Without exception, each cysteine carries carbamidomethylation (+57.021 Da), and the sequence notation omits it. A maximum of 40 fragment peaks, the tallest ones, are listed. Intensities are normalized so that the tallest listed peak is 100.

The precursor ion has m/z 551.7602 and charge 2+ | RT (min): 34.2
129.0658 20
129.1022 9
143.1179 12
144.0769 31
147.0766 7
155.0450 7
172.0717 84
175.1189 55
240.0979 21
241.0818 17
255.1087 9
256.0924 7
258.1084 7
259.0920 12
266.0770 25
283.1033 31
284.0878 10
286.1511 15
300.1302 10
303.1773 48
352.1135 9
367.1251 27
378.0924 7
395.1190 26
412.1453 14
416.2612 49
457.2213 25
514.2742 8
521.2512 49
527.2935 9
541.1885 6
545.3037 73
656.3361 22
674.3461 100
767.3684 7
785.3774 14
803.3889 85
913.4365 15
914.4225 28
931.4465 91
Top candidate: [Carbamyl]-QQEEELQR (0.75)
Peak assignments: 144.0769 a1; 172.0717 b1; 175.1189 y1; 240.0979 QE-H2O internal; 241.0818 EE-H2O internal; 258.1084 QE internal; 259.0920 EE internal; 283.1033 b2-NH3; 286.1511 y2-NH3; 300.1302 b2; 303.1773 y2; 412.1453 b3-NH3; 416.2612 y3; 457.2213 y7-H2O^2; 527.2935 y4-H2O; 541.1885 b4-NH3; 545.3037 y4; 656.3361 y5-H2O; 674.3461 y5; 785.3774 y6-H2O; 803.3889 y6; 913.4365 y7-H2O; 914.4225 y7-NH3; 931.4465 y7

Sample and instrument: Sample details: organism: human gut microbiota; material: fecal microbes (stool). Digestion enzyme: trypsin. Instrument and fragmentation method: Orbitrap Fusion, HCD.